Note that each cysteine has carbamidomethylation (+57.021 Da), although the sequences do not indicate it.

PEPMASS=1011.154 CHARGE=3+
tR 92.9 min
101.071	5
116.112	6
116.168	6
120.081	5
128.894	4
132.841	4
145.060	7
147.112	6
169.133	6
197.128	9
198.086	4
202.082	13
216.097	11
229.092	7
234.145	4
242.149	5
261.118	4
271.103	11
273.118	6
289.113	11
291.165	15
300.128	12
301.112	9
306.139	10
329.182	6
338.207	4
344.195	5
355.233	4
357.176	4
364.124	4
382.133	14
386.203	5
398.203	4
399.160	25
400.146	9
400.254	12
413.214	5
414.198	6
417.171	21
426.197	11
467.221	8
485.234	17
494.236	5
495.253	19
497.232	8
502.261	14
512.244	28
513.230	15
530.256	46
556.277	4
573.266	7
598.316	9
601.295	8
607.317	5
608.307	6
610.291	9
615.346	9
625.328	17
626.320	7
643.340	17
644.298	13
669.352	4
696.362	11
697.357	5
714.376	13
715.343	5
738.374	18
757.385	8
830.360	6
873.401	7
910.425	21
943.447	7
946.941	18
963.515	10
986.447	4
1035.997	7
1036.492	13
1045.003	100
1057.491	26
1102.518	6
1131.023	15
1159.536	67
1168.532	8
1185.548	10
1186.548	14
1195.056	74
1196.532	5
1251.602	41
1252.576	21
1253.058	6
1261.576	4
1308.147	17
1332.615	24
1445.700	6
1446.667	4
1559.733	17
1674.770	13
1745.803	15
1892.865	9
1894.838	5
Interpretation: SGGSQLLAGGDPVFADNLFQFGDKDGFGSK
Match confidence: almost certain
Next best: nothing close
PTMs: none; Chemical formula: C135H199N35O45; Calculated monoisotopic mass: 3030.4359 Da; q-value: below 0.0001; Measured neutral mass: 3030.440 Da
Marked peaks: 101.07 imm(Q), 120.08 imm(F), 145.06 b2, 147.11 y1, 169.13 internal-PV-CO, 197.13 internal-PV, 198.09 internal-SQ-H2O, 202.08 b3, 216.10 internal-SQ, 234.15 y2, 242.15 internal-QL, 261.12 a4, 271.10 b4-H2O, 273.12 internal-GSQ, 289.11 b4, 291.17 y3, 301.11 internal-ADN, 329.18 internal-SQL, 344.20 internal-PVF, 355.23 internal-QLL, 386.20 internal-GSQL, 399.16 b5-H2O, 400.15 b5-NH3, 414.20 internal-ADNL, 417.17 b5, 495.25 y5, 502.26 a6, 512.24 b6-H2O, 513.23 b6-NH3, 530.26 b6, 615.35 a7, 625.33 b7-H2O, 626.32 b7-NH3, 643.34 b7, 644.30 internal-PVFADN, 696.36 b8-H2O, 697.36 b8-NH3, 714.38 b8, 738.37 y7, 873.40 y16²⁺, 910.43 y9, 943.45 b11, 946.94 y17²⁺, 1036.00 y19-H2O²⁺, 1036.49 y19-NH3²⁺, 1045.00 y19²⁺, 1057.49 y10, 1102.52 y20²⁺, 1131.02 y21²⁺, 1159.54 y22²⁺, 1168.53 y11-NH3, 1185.55 y11, 1186.55 y23-NH3²⁺, 1195.06 y23²⁺, 1251.60 y24²⁺, 1308.15 y25²⁺, 1332.62 y12, 1445.70 y13, 1559.73 y14, 1674.77 y15, 1745.80 y16, 1892.87 y17
Looks chimeric with: NNAIVCNIGHFDNEIDMLGLETYPGVK [z=3] - 229.09 b2, 300.13 b3, 400.25 y4, 413.21 b4, 963.52 y9

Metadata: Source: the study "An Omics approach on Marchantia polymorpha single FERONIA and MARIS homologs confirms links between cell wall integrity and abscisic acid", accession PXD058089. This sample is of Marchantia polymorpha origin. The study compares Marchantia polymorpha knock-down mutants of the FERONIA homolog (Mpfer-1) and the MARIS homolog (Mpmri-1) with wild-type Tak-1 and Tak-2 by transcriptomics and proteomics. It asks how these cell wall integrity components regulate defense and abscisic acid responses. Experimental condition: run type: fraction series; material: thallus with rhizoids; pooled conditions: Tak-1, Tak-2, Mpfer-1, Mpmri-1; extract: strong cation exchange fractionation; fraction: SCX fraction 8. Proteins were digested with trypsin. Spectra from Q Exactive Plus, fragmentation method HCD.